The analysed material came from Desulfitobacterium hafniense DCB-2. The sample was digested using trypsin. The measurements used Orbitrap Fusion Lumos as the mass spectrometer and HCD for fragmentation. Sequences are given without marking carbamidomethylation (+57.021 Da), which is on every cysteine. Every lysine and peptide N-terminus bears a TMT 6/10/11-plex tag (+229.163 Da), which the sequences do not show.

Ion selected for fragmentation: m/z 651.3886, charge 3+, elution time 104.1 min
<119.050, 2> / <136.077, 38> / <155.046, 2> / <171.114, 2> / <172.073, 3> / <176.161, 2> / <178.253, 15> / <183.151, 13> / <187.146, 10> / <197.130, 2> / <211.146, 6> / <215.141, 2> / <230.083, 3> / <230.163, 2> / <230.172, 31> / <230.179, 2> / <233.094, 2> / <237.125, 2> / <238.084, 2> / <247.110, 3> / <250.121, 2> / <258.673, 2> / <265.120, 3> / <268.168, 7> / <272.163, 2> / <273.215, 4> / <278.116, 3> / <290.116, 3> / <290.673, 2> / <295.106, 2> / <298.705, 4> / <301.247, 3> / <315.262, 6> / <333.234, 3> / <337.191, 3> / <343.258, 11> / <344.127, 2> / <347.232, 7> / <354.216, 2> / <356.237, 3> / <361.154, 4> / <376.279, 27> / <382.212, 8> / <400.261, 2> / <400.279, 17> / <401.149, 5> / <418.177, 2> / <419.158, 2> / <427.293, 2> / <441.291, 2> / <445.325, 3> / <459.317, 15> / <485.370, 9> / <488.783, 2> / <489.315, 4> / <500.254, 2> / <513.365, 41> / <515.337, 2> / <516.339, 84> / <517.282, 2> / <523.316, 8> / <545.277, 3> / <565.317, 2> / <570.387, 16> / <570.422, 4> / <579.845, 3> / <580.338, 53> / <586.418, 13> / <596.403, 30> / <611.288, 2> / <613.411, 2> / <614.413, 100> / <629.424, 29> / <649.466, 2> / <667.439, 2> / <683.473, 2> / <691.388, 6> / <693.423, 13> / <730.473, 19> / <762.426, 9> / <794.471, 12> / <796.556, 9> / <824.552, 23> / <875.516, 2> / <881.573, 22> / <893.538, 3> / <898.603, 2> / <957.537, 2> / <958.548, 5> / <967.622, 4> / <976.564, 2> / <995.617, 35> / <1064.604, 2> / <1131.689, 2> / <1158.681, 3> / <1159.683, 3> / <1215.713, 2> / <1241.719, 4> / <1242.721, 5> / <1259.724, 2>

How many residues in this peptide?
Length: 14 residues.

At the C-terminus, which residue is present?
Lysine (K).

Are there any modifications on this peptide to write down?
Yes, as follows: oxidation on M13.

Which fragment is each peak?
376.279 [y1 +K], 523.316 [y2 +M[Oxidation]], 580.338 [y3 +G], 290.673 [y3++], 693.423 [y4 +I], 794.471 [y5 +T], 957.537 [y6 +Y], 343.258 [b1 +I], 400.279 [b2 +G], 513.365 [b3 +L], 614.413 [b4 +T], 824.552 [b6 +PL], 881.573 [b7 +G], 995.617 [b8 +N], 1158.681 [b9 +Y], 1259.724 [b10 +T], 459.317 [y2-CH4SO], 516.339 [y3-CH4SO], 258.673 [y3-CH4SO++], 629.424 [y4-CH4SO], 730.473 [y5-CH4SO], 893.538 [y6-CH4SO], 1064.604 [y8-CH4SO], 596.403 [b4-H2O], 1241.719 [b10-H2O], 315.262 [a1], 485.370 [a3], 586.418 [a4], 796.556 [a6], 967.622 [a8], 171.114 [GL internal], 172.073 [GN internal], 183.151 [PL-CO internal], 187.146 [LT-CO internal], 197.130 [LT-H2O internal], 211.146 [PL internal], 215.141 [LT internal], 237.125 [YT-CO internal], 247.110 [YT-H2O internal], 250.121 [NY-CO internal], 265.120 [YT internal], 268.168 [PLG internal], 272.163 [GLT internal], 278.116 [NY internal], 382.212 [PLGN internal], 545.277 [PLGNY internal], 136.077 [imm. Y], 230.172 [tag ion], 1159.683 [b9 isotope], 1242.721 [b10-H2O isotope]

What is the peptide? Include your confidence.
IGLTPLGNYTIGM[Oxidation]K (99%)

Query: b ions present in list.
b1, b2, b3, b4, b6, b7, b8, b9 and b10.

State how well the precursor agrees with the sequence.
The theoretical value, m/z 651.3812, yields a relative error of +11.3 ppm.

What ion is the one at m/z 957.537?
The peak at m/z 957.537 is the ion y6, which here means the last 6 residues (YTIGMK), charge 1+.

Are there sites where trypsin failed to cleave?
No.